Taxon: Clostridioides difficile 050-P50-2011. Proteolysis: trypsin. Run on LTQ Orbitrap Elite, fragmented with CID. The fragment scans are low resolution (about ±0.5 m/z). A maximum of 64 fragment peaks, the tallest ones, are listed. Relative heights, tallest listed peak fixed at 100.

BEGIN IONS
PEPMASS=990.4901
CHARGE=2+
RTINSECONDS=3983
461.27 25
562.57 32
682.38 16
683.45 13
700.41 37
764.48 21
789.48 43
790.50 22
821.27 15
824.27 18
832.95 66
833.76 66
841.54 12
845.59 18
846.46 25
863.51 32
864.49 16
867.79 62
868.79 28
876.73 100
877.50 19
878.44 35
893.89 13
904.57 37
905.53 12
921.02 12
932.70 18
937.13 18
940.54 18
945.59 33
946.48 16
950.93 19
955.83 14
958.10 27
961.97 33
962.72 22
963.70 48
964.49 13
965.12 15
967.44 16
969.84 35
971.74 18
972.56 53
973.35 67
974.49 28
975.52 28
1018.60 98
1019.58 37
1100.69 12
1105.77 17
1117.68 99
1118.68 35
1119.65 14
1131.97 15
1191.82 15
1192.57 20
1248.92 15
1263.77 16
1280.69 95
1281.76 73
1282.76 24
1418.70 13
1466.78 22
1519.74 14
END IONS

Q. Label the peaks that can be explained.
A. 461.27 y4, 562.57 y5, 789.48 y8, 904.57 y9, 1018.60 y10, 1117.68 y11, 1280.69 y12, 1466.78 y13, 832.95 y15^2, 876.73 y16^2, 700.41 b6, 863.51 b7, 1418.70 b13, 1519.74 b14, 682.38 b6-H2O, 790.50 y8 M+1, 864.49 b7 M+1, 905.53 y9 M+1, 1019.58 y10 M+1, 1118.68 y11 M+1, 1281.76 y12 M+1

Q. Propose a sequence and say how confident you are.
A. LDSPTWYVNDGGLTSLNK
Confidence: confident

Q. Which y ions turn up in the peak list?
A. y4, y5, y8, y9, y10, y11, y12, y13, y15 and y16.

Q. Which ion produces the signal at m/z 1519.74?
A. The signal at m/z 1519.74 corresponds to b14, namely the first 14 residues (LDSPTWYVNDGGLT), charge 1+.

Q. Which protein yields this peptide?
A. ABC transporter iron-family extracellular substrate-binding protein (yclQ, A0AB74QYT9), residues 294 to 311 (not unique: other genes encoding it, 2).